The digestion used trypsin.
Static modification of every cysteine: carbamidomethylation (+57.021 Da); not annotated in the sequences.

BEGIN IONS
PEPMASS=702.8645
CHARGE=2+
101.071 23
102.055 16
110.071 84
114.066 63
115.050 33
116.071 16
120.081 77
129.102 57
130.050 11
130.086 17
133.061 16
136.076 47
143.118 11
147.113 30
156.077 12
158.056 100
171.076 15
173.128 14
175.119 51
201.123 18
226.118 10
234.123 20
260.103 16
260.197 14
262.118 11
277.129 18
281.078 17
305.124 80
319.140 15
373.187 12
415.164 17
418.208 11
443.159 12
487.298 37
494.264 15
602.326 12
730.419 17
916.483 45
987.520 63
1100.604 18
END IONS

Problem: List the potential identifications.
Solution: (+43.01)-NFLAGEKDNVVR (confidence 0.90)

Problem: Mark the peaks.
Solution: 158.056 is b1; 305.124 is b2; 120.081 is imm(F); 987.520 is y9; 175.119 is y1; 916.483 is y8; 487.298 is y4; 277.129 is a2; 1100.604 is y10; 730.419 is y6; 102.055 is imm(E); 494.264 is y9++; 602.326 is y5; 418.208 is b3